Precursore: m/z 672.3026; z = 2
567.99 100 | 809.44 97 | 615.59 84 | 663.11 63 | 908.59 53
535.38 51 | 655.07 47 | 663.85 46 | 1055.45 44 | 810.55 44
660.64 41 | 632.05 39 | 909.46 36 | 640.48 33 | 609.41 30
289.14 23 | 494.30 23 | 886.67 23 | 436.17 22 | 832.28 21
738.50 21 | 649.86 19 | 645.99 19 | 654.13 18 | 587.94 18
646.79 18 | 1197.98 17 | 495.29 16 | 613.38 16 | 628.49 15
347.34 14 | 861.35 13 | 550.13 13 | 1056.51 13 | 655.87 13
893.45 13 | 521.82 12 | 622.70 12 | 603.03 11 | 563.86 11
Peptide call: NC[Propionamide]M[Oxidation]VAEDFTVK (0.90)
Modifications: propionamide on C2 and oxidation on M3 | Elemental formula: C56H90N14O20S2 | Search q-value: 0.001
Fragment matches:
* 289.14 = b2+
* 347.34 = y3+
* 436.17 = b3+
* 494.30 = y4+
* 535.38 = b4+
* 609.41 = y5+
* 615.59 = y10++
* 663.11 = precursor-H2O++
* 738.50 = y6+
* 809.44 = y7+
* 810.55 = y7+ 13C
* 832.28 = b7-H2O+
* 908.59 = y8+
* 909.46 = y8+ 13C
* 1055.45 = y9+
* 1056.51 = y9+ 13C

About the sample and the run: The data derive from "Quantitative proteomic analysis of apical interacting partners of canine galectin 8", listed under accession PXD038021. The sample under study is from Canis lupus familiaris. Recorded for this sample: treatment: GST-galectin 8 pull-down; extract: apical biotinylation and two-step affinity purification. The peptides result from digestion with trypsin. Spectra from LTQ Orbitrap Elite, fragmentation method CID. Expect fragment mass errors of up to 0.5 m/z.